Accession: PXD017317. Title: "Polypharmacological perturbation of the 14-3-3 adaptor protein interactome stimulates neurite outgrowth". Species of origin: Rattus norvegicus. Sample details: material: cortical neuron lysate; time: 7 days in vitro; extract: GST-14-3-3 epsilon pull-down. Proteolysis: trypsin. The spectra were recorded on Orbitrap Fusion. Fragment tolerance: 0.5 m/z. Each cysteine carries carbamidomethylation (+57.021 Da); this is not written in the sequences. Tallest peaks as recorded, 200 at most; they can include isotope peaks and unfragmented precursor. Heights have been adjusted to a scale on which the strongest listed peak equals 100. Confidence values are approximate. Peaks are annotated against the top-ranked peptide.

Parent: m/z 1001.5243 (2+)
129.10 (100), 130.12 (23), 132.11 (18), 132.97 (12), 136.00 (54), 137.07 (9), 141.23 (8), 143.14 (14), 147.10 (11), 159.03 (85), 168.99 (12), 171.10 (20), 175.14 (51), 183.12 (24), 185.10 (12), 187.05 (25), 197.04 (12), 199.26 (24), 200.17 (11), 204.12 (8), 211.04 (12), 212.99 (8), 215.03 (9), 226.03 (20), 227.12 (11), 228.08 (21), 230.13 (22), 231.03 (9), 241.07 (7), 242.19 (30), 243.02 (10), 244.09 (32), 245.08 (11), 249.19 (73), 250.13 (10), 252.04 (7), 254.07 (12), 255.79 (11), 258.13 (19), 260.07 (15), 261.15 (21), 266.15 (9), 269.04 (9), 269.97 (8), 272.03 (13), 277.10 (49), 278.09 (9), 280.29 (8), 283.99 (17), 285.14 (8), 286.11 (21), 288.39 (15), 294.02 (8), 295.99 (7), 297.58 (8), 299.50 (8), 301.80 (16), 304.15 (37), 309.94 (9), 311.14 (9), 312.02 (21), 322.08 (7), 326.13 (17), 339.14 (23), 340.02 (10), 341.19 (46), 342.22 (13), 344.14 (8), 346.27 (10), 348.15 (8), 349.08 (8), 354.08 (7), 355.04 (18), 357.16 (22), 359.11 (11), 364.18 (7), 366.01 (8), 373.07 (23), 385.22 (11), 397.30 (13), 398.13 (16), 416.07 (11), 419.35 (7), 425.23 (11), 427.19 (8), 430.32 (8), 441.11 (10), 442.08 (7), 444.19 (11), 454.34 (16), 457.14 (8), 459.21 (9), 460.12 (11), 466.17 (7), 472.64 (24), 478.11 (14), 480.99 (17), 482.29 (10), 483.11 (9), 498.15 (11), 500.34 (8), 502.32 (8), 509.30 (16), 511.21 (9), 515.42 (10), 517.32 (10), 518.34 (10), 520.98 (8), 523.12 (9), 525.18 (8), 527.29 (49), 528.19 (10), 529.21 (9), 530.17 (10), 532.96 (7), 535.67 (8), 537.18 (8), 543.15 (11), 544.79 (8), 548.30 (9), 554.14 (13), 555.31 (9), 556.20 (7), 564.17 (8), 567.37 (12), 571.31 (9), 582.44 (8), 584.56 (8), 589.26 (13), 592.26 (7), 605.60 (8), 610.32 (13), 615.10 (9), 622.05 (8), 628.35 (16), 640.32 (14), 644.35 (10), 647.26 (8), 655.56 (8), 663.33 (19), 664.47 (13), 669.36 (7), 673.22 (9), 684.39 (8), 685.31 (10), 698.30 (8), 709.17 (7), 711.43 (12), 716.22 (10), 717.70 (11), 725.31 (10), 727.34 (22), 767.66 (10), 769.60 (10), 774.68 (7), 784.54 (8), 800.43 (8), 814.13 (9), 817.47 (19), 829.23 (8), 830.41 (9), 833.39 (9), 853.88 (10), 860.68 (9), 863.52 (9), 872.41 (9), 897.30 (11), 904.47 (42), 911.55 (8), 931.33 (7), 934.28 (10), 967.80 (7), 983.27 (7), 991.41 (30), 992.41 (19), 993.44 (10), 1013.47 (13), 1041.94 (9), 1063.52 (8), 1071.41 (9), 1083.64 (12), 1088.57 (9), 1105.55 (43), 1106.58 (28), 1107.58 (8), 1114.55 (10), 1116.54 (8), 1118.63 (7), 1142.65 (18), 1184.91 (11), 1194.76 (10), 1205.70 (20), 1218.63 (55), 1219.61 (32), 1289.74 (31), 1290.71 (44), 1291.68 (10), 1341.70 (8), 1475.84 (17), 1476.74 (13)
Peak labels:
175.14  y1 +R
304.15  y2 +E
564.17  y4 +ME
663.33  y5 +V
833.39  y7 +AV
904.47  y8 +A
991.41  y9 +S
1105.55  y10 +N
1218.63  y11 +L
1289.74  y12 +A
171.10  b2 +GL
527.29  b5 +IKD
784.54  b7 +WA
266.15  b3-H2O
509.30  b5-H2O
143.14  a2
159.03  immonium W
528.19  b5+i
992.41  y9+i
1106.58  y10+i
1219.61  y11+i
Match: GLIKDWALNSAAVVMEER
P(correct): 0.99
PTMs: none
Chemical formula: C88H144N24O27S
Calculated mass: 2001.0353 Da
Precursor mass error: -0.6 ppm
Share of listed intensity explained: 21%
Bond coverage: 12 of 17
Neutral mass: 2001.034 Da
Order taken from the database: G1-L2, I3-D5, A12-V13, M15-E16